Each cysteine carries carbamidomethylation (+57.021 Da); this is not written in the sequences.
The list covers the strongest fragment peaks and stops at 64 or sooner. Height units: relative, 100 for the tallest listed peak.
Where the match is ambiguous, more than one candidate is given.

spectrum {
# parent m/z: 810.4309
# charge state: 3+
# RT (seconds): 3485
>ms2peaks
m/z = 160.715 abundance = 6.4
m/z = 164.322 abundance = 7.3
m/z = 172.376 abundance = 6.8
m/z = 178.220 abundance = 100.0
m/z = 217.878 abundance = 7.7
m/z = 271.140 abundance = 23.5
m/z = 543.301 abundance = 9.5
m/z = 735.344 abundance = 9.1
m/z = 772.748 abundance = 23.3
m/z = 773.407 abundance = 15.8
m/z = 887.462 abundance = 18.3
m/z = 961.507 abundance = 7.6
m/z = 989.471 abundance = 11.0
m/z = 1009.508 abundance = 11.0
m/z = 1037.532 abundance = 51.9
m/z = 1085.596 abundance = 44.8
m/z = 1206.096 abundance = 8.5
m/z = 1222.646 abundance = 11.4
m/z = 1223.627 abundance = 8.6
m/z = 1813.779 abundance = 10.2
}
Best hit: LK[+114.0429]GSGVTTYSVHPGTVQSELVR
Posterior probability: 60%
Observed mass: 2428.271 Da
Fragment assignments:
- 543.301: y10++
- 887.462: y16++
- 1037.532: y20++
- 1085.596: y10+
- 1222.646: y11+

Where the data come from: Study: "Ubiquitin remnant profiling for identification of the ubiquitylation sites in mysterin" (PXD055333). Derived from Homo sapiens. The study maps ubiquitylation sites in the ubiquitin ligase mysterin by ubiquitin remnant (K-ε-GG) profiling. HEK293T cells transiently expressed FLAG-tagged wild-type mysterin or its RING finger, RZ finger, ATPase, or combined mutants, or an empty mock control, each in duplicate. Recorded for this sample: strain: HEK293T; material: cells; genotype: mysterin RING finger and RZ finger mutant (H4014N/H4509A) overexpression; extract: K-ε-GG ubiquitin remnant peptide enrichment. Protease for the digest: trypsin. The measurements used Orbitrap Fusion Lumos as the mass spectrometer and HCD for fragmentation.